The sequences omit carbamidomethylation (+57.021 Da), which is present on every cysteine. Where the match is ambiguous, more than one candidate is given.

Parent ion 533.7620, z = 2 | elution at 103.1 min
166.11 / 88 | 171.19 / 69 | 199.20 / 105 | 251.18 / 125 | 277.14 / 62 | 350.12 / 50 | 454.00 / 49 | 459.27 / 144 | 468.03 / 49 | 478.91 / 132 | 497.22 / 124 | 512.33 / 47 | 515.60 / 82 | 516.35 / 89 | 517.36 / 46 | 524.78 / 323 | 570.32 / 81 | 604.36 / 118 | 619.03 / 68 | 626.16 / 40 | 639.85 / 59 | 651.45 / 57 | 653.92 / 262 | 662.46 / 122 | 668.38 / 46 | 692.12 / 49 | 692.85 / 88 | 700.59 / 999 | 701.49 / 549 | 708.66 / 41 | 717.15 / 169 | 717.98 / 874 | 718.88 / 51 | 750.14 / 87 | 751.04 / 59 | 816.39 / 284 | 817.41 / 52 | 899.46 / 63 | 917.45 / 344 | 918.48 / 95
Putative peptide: VLDLEM[Oxidation]VTM
Match confidence: 99%
Lower-ranked matches: nothing close
Mods: oxidation on M6 | Chemical formula: C45H79N9O16S2 | Monoisotopic mass: 1065.5086 Da | Share of listed intensity explained: 25% | Bond coverage: 5 of 8 | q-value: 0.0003 | Protein: EGF-containing fibulin-like extracellular matrix protein 2 (EFEMP2, O95967) | Location: 412-420 | Organism: Homo sapiens | Specificity: one end was not made by the enzyme
Annotation:
166.11 / 88 "none" | 171.19 / 69 "none" | 199.20 / 105 "none" | 251.18 / 125 "y2" | 277.14 / 62 "none" | 350.12 / 50 "y3" | 454.00 / 49 "none" | 459.27 / 144 "none" | 468.03 / 49 "none" | 478.91 / 132 "none" | 497.22 / 124 "y4" | 512.33 / 47 "none" | 515.60 / 82 "none" | 516.35 / 89 "none" | 517.36 / 46 "none" | 524.78 / 323 "prec-18^2" | 570.32 / 81 "b5" | 604.36 / 118 "none" | 619.03 / 68 "none" | 626.16 / 40 "y5" | 639.85 / 59 "none" | 651.45 / 57 "none" | 653.92 / 262 "none" | 662.46 / 122 "none" | 668.38 / 46 "none" | 692.12 / 49 "none" | 692.85 / 88 "none" | 700.59 / 999 "none" | 701.49 / 549 "none" | 708.66 / 41 "none" | 717.15 / 169 "none" | 717.98 / 874 "none" | 718.88 / 51 "none" | 750.14 / 87 "none" | 751.04 / 59 "none" | 816.39 / 284 "b7" | 817.41 / 52 "b7 iso1" | 899.46 / 63 "b8-18" | 917.45 / 344 "b8" | 918.48 / 95 "b8 iso1"

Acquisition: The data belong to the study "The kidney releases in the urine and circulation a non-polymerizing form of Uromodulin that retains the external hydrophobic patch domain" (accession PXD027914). The biological material was derived from Homo sapiens. Recorded for this sample: method: Orbitrap Fusion Lumos, chymotrypsin digest, CID. The digesting enzyme was chymotrypsin. Dissociation method: CID. Fragments were measured at unit resolution, so match them within 0.5 m/z.